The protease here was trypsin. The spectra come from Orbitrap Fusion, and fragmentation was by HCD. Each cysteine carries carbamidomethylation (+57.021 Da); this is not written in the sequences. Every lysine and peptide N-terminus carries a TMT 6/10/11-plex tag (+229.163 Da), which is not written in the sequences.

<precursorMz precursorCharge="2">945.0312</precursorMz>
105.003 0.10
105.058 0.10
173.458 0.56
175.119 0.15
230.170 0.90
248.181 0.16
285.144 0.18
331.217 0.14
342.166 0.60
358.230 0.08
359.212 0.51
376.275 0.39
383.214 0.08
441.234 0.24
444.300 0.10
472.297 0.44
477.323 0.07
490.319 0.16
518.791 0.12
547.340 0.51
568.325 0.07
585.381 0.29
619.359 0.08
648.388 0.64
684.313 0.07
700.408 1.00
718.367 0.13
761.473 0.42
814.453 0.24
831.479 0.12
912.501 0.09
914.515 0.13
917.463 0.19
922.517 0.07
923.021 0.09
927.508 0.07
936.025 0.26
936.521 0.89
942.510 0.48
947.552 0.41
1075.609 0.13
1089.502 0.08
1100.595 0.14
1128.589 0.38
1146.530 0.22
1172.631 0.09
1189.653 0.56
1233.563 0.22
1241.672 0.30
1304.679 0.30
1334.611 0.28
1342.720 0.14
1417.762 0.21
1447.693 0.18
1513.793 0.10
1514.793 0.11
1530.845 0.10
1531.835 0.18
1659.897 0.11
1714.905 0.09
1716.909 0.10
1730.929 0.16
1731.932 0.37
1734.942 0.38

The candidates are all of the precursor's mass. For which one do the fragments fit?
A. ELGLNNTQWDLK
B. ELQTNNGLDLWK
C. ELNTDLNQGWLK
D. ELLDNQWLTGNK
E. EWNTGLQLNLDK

Best fit: D

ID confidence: firm
Ions assigned:
whole tag: 230.17
a1: 331.22
b1: 359.21
y1: 376.28
a2: 444.30
b2: 472.30
y2: 490.32
y3: 547.34
b3: 585.38
y4: 648.39
b4: 700.41
y5: 761.47
b5: 814.45
a6: 914.52
p-H2O²⁺: 936.03
p-NH3²⁺: 936.52
b6: 942.51
y6: 947.55
y7: 1075.61
a7: 1100.60
b7: 1128.59
y8-NH3: 1172.63
y8: 1189.65
b8: 1241.67
y9: 1304.68
b9: 1342.72
y10: 1417.76
b11: 1513.79
b11+i: 1514.79
y11: 1530.85
y11+i: 1531.84